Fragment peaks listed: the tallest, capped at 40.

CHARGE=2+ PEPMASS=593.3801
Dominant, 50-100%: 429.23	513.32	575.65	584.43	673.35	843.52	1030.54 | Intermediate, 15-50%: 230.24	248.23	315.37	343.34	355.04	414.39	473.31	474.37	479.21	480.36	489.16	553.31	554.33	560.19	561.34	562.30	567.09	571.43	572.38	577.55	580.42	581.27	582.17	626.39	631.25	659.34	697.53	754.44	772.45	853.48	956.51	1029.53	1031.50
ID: [TMT6plex]-LAVIAGVGTR, probability 0.99
Formula: C50[13C]4H97N14[15N]O14
Monoisotopic mass: 1184.7444 Da
Mass error: +1.1 ppm
Bonds covered: 7 of 9
Residues whose order the peaks leave open: G8-R10
Peak labels:
* 315.37 = a1
* 343.34 = b1
* 414.39 = b2
* 489.16 = y5
* 513.32 = b3
* 560.19 = y6
* 584.43 = prec-H2O 2+
* 626.39 = b4
* 673.35 = y7
* 697.53 = b5
* 754.44 = b6
* 772.45 = y8
* 843.52 = y9
* 853.48 = b7

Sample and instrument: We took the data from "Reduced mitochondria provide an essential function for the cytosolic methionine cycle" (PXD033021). Organism of origin: Paratrimastix pyriformis. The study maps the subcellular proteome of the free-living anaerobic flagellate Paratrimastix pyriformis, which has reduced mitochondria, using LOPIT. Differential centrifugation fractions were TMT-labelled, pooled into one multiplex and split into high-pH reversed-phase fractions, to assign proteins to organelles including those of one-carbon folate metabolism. Sample conditions: material: cells; tmt channels: differential centrifugation subcellular fractions (LOPIT). Enzyme used for proteolysis: trypsin. How were the spectra acquired? On Orbitrap Fusion, using CID. Fragments were measured at unit resolution, so match them within 0.5 m/z.